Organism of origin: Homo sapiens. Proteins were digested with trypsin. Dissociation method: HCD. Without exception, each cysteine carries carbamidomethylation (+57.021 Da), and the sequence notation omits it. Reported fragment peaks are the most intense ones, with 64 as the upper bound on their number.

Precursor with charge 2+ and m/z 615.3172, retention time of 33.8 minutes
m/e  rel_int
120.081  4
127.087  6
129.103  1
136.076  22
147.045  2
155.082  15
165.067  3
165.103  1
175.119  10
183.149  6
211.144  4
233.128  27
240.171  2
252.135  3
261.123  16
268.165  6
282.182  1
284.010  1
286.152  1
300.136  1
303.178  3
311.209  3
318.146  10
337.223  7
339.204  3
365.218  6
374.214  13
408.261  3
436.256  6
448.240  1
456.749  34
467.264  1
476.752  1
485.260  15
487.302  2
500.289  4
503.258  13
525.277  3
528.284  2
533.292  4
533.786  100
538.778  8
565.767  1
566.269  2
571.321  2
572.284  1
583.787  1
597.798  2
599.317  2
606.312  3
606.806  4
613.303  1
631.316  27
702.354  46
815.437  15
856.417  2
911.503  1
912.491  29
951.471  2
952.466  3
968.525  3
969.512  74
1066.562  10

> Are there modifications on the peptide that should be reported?
Yes. What should be reported: deamidation on Q8.

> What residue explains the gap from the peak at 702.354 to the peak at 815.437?
The step is 113.083; leucine or isoleucine (L/I) has residue mass 113.084 and matches it.

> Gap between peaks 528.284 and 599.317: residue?
Subtraction gives 71.033, which matches the residue mass of alanine (A) (71.037).

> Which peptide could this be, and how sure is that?
1. YPGPLAQQ(+0.98)AQR, 98%

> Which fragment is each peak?
  175.119 y_1 +R
  303.178 y_2 +Q
  374.214 y_3 +A
  503.258 y_4 +Q(+0.98)
  631.316 y_5 +Q
  702.354 y_6 +A
  815.437 y_7 +L
  912.491 y_8 +P
  456.749 y_8^2+
  969.512 y_9 +G
  485.260 y_9^2+
  1066.562 y_10 +P
  533.786 y_10^2+
  261.123 b_2 +YP
  318.146 b_3 +G
  528.284 b_5 +PL
  599.317 b_6 +A
  856.417 b_8 +QQ(+0.98)
  286.152 y_2-NH3
  448.240 y_8-NH3^2+
  525.277 y_10-NH3^2+
  300.136 b_3-H2O
  233.128 a_2
  500.289 a_5
  571.321 a_6
  606.312 precursor-H2O^2+
  606.806 precursor-NH3^2+
  127.087 internal PG-CO
  155.082 internal PG
  183.149 internal PL-CO
  211.144 internal PL
  252.135 internal PGP
  268.165 internal GPL
  282.182 internal PLA
  339.204 internal GPLA
  365.218 internal PGPL
  436.256 internal PGPLA
  136.076 imm Y

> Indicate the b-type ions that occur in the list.
b2, b3, b5, b6 and b8.